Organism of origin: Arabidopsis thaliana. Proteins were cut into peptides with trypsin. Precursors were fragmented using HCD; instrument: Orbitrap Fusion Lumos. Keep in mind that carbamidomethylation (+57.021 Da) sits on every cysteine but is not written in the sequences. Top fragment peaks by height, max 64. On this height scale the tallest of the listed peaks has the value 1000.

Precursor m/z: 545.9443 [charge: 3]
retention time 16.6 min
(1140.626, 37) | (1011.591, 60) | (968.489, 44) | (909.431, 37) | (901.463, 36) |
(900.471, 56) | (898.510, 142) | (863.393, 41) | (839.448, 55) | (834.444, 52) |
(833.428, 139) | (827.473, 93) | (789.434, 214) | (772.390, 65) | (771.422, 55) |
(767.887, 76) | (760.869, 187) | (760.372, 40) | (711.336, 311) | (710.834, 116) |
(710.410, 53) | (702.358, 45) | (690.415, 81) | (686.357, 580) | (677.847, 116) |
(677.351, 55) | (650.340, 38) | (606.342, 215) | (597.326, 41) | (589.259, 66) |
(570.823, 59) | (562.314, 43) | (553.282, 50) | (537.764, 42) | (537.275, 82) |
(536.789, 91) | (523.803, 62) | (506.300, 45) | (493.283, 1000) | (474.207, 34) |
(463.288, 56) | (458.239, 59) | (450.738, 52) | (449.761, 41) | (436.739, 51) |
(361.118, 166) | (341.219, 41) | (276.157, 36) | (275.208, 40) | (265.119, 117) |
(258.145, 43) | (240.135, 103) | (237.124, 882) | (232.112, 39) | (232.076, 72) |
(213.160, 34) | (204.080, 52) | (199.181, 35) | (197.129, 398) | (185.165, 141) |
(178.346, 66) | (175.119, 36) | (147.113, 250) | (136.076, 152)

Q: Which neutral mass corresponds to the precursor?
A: (m/z − 1.00728) × 3 = 1634.811 Da.

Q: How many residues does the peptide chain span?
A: Number of residues: 14.

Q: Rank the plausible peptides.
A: TYCAEIAHNISTKK (confidence 0.99)

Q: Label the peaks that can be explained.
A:
136.076  immonium Y
147.113  y1
204.080  internal CA-28
232.076  internal CA
237.124  a2
265.119  b2
275.208  y2
361.118  internal CAE
449.761  y8(2+)
463.288  y4
506.300  y9(2+)
562.314  y10-17(2+)
570.823  y10(2+)
606.342  y11(2+)
677.351  y12-18(2+)
677.847  y12-17(2+)
686.357  y12(2+)
690.415  y6
767.887  y13(2+)
827.473  y7
898.510  y8
1011.591  y9

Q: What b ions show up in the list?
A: b2.

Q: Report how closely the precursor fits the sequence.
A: Taking 545.9435 as the calculated m/z, the error equals +1.5 ppm.

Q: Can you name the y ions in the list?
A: y1, y2, y4, y6, y7, y8, y9, y10, y11, y12 and y13.

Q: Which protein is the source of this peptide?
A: Large ribosomal subunit protein eL32y (RPL32B, Q9FHG2), residues 92 to 105.